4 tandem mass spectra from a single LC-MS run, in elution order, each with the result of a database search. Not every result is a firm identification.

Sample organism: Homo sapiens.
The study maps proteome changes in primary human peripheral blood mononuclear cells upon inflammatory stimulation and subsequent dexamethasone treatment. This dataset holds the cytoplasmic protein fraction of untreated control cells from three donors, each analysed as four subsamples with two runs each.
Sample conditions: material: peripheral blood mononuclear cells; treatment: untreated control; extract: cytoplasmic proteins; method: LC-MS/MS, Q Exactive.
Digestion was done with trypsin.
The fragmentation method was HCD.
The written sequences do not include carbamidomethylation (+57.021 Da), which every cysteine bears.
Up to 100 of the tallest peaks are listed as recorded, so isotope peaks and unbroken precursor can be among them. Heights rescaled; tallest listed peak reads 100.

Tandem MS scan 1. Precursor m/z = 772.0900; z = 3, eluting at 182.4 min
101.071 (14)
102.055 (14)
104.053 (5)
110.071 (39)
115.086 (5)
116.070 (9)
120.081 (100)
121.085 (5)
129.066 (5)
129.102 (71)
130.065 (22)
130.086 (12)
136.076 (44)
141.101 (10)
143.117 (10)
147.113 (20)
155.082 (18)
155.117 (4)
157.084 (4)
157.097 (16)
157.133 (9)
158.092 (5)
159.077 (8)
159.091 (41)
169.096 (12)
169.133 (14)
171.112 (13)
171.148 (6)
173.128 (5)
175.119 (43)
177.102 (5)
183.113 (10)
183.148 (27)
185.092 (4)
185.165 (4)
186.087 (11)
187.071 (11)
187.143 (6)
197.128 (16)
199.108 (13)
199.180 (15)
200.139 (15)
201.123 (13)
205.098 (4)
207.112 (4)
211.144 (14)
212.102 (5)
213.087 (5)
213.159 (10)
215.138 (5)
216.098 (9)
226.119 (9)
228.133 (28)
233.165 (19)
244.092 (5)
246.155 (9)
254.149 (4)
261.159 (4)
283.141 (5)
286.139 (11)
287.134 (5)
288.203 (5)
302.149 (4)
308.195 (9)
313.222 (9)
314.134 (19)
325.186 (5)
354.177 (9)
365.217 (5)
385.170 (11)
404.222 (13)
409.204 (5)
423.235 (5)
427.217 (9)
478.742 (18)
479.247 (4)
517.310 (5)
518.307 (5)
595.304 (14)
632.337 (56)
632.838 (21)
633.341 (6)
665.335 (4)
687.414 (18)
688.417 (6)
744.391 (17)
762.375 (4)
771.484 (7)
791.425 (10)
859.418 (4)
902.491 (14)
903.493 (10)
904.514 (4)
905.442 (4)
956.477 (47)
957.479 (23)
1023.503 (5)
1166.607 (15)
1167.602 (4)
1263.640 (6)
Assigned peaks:
m/z 101.071: imm Q
m/z 102.055: imm E
m/z 120.081: imm F
m/z 121.085: imm F 13C
m/z 158.092: y1-NH3
m/z 175.119: y1
m/z 233.165: a2
m/z 246.155: y2
m/z 261.159: b2
m/z 308.195: internal PPI
m/z 314.134: internal SEP
m/z 365.217: internal PAPV
m/z 385.170: internal SEPA
m/z 427.217: internal PLSE
m/z 478.742: y8^2+
m/z 479.247: y8^2+ 13C
m/z 595.304: internal PLSEPA
m/z 632.337: y11^2+
m/z 632.838: y11^2+ 13C
m/z 633.341: y11^2+ 13C2
m/z 744.391: y6
m/z 859.418: y7
m/z 956.477: y8
m/z 957.479: y8 13C
m/z 1166.607: y10
m/z 1167.602: y10 13C
Rank 1: FIPLSEPAPVPPIPN[+0.9840]EQQLAR
Estimated confidence: probable, 85%
Modifications: deamidation on N15 | Molecular formula: C107H168N26O31 | Share of listed intensity explained: 37% | Protein match: COP9 signalosome complex subunit 8 (COPS8, Q99627) | Position in protein: 179-199 | Neutral mass: 2313.248 Da | Order taken from the database: F1-I2, P3-V10, P12-I13, E16-L19

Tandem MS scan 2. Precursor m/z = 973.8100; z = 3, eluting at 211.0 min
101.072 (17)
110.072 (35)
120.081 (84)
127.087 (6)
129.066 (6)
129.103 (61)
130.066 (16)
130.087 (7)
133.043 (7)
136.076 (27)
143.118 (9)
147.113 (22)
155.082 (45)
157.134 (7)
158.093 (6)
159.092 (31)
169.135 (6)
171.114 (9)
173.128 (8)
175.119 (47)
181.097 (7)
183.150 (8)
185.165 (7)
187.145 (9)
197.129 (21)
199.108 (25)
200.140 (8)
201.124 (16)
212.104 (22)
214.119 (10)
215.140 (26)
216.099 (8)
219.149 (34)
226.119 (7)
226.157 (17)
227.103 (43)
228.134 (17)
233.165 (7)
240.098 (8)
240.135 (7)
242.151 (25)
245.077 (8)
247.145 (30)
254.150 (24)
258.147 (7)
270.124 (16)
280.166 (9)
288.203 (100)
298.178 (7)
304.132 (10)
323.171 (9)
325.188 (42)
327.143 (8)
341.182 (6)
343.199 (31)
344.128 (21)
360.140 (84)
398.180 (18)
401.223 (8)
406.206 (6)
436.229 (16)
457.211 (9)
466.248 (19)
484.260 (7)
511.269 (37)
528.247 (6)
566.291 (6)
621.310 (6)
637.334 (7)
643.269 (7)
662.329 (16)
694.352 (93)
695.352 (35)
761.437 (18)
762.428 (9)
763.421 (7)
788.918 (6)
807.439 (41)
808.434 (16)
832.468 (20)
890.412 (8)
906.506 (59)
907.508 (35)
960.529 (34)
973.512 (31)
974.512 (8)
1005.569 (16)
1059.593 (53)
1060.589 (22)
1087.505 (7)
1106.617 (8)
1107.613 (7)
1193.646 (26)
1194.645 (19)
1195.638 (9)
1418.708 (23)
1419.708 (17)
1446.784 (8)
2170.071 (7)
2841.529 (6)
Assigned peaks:
m/z 101.072: imm Q
m/z 120.081: imm F
m/z 133.043: imm C(cam)
m/z 136.076: imm Y
m/z 158.093: y1-NH3
m/z 175.119: y1
m/z 219.149: a2
m/z 242.151: internal LGA
m/z 247.145: b2
m/z 254.150: internal PGV
m/z 288.203: y2
m/z 304.132: internal MTA
m/z 341.182: internal PGVS
m/z 566.291: y4
m/z 621.310: b6
m/z 637.334: y5
m/z 694.352: y6
m/z 695.352: y6 13C
m/z 807.439: y7
m/z 906.506: y8
m/z 907.508: y8 13C
m/z 1005.569: y9
m/z 1106.617: y10
m/z 1107.613: y10 13C
m/z 1193.646: y11
m/z 1194.645: y11 13C
m/z 1195.638: y11 13C2
m/z 1446.784: y14
Rank 1: FVMTAASCFQSQNPGVSTVVLGAYDLR picked at isotope +1
Estimated confidence: likely, 80%
Neutral mass: 2918.408 Da (M+1 peak)

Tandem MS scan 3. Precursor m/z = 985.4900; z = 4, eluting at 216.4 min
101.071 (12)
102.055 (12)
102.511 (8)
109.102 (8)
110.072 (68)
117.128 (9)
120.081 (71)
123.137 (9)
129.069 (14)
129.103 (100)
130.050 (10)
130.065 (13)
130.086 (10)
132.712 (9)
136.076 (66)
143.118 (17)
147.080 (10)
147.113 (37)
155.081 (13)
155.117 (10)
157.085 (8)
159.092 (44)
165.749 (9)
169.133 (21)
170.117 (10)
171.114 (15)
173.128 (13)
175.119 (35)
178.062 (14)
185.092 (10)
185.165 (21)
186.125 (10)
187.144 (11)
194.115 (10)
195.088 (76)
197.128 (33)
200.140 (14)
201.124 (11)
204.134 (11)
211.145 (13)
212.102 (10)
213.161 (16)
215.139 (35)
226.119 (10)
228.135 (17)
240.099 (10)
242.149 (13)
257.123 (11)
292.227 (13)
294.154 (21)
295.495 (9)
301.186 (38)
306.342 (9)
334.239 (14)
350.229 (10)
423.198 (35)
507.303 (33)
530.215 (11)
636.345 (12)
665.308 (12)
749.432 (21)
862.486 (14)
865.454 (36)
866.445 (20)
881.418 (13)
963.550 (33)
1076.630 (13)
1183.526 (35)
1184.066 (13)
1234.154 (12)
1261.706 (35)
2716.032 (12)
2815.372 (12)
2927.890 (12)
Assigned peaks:
m/z 101.071: imm Q
m/z 102.055: imm E
m/z 110.072: imm H
m/z 120.081: imm F
m/z 175.119: y1
m/z 195.088: b2
m/z 212.102: b4^2+
m/z 242.149: internal AGI
m/z 257.123: internal AGQ
m/z 294.154: b3
m/z 423.198: b4
m/z 507.303: y4
m/z 636.345: y5
m/z 749.432: y6
m/z 963.550: y8
m/z 1076.630: y9
m/z 1261.706: y11
Rank 1: GHVEPGEDDLETALRETQEEAGIEAGQLTIIEGFKR picked at isotope +1
Estimated confidence: likely, 80%
Close rivals: GHVEPGEDDLETALRETQ[+0.9840]EEAGIEAGQLTIIEGFKR - unlikely, 5%
A deamidated peptide is hard to tell from a heavier isotope of the unmodified one.
Protein match: Bis(5'-nucleosyl)-tetraphosphatase [asymmetrical] (NUDT2, P50583) | Position in protein: 43-78 | Neutral mass: 3937.931 Da (M+1 peak)

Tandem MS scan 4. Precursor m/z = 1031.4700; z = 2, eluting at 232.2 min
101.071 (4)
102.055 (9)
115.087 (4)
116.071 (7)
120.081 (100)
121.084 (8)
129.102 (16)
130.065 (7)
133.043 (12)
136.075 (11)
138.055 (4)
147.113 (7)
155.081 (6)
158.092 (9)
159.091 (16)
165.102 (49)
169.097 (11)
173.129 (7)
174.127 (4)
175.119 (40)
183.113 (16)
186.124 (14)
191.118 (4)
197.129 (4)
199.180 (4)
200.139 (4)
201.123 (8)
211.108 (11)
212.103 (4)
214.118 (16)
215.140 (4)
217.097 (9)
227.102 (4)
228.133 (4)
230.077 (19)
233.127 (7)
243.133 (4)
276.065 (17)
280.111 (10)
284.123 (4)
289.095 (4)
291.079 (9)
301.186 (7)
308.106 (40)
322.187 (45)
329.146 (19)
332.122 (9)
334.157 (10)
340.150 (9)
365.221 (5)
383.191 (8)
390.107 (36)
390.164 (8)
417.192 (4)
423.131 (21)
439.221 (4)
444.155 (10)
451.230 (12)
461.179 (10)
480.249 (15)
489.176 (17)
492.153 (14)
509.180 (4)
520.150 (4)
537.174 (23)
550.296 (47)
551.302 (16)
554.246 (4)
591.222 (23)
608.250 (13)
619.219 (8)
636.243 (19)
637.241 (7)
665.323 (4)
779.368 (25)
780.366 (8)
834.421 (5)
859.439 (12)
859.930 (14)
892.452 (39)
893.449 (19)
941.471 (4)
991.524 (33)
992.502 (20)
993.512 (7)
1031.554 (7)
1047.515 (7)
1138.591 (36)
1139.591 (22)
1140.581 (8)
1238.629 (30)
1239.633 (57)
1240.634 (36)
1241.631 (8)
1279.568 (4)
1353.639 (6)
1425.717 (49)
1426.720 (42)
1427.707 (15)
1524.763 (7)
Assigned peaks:
m/z 102.055: imm E
m/z 120.081: imm F
m/z 121.084: imm F 13C
m/z 133.043: imm C(cam)
m/z 158.092: y1-NH3
m/z 159.091: imm W
m/z 175.119: y1
m/z 186.124: internal NV-CO
m/z 200.139: internal LN-CO
m/z 214.118: internal NV
m/z 228.133: internal LN
m/z 230.077: internal DN
m/z 276.065: internal CD
m/z 280.111: a2
m/z 308.106: b2
m/z 322.187: y2
m/z 329.146: internal DNV
m/z 390.107: internal CDN
m/z 423.131: b3
m/z 451.230: y3
m/z 489.176: internal CDNV
m/z 509.180: a4
m/z 520.150: b4-NH3
m/z 537.174: b4
m/z 550.296: y4
m/z 551.302: y4 13C
m/z 608.250: a5
m/z 619.219: b5-NH3
m/z 636.243: b5
m/z 637.241: b5 13C
m/z 665.323: y5
m/z 779.368: y6
m/z 780.366: y6 13C
m/z 892.452: y7
m/z 893.449: y7 13C
m/z 991.524: y8
m/z 1138.591: y9
m/z 1139.591: y9 13C
m/z 1239.633: y10
m/z 1240.634: y10 13C
m/z 1241.631: y10 13C2
m/z 1425.717: y11
m/z 1426.720: y11 13C
Rank 1: FCDNVWTFVLNDVEFR picked at isotope +1
Estimated confidence: probable, 90%
Modifications: only the fixed ones | Molecular formula: C95H133N23O27S | Share of listed intensity explained: 66% | Protein match: Transcription initiation factor IIA subunit 2 (GTF2A2, P52657) | Position in protein: 67-82 | Neutral mass: 2060.925 Da (M+1 peak) | Order taken from the database: F1-C2